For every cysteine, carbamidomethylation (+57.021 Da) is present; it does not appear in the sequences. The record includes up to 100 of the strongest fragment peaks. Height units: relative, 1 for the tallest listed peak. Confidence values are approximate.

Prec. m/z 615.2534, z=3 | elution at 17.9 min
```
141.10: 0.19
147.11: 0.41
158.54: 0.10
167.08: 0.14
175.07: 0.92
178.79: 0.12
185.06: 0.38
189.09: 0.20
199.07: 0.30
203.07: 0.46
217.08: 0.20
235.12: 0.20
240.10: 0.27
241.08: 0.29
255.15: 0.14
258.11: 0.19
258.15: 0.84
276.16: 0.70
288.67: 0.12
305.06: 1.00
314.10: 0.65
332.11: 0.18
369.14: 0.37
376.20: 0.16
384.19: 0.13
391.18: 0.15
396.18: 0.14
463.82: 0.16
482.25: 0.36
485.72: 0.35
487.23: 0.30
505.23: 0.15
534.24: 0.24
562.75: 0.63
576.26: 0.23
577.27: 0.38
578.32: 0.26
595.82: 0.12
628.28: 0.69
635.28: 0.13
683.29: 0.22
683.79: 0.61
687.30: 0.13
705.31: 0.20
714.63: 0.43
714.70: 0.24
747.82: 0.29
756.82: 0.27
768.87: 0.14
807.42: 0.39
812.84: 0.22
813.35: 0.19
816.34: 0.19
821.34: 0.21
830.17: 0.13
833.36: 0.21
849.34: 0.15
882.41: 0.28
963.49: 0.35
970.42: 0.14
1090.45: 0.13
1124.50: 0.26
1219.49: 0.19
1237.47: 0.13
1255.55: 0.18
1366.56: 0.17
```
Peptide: DSEEQMGPHQEANDEK, confident, 99%
PTMs: none
Theoretical neutral mass: 1842.7326 Da
Cleavages seen: 13 of 15
Taxon: Mus musculus
Precursor neutral mass: 1842.738 Da
Specificity: one end was not made by the enzyme
Residues the ladder does not order: D1-S2, E4-Q5
Fragment assignments:
* 175.07 = a_2
* 258.15 = y_2-H2O
* 276.16 = y_2
* 628.28 = y_11^2+
* 314.10 = b_3-H2O
* 562.75 = y_10^2+
* 683.79 = y_12-NH3^2+
* 203.07 = b_2
* 147.11 = y_1
* 185.06 = b_2-H2O
* 485.72 = y_8^2+
* 199.07 = SE-H2O internal
* 747.82 = y_13-H2O^2+
* 240.10 = EQ-H2O internal
* 756.82 = y_13^2+
* 1124.50 = y_10
* 534.24 = y_9^2+
* 576.26 = y_5
* 812.84 = y_14-NH3^2+
* 683.29 = y_12-H2O^2+
* 833.36 = y_7
* 821.34 = y_14^2+
* 217.08 = SE internal
* 705.31 = y_6
* 235.12 = PH internal
* 189.09 = SE-CO internal
* 258.11 = EQ internal
* 816.34 = y_7-NH3
* 332.11 = b_3
* 505.23 = y_4
* 391.18 = y_3
* 970.42 = y_8
* 687.30 = y_6-H2O

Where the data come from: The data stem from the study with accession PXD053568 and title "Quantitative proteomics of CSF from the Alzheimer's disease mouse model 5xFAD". The origin of the sample is Mus musculus. Enzyme: trypsin. Measured on Q Exactive HF (HCD).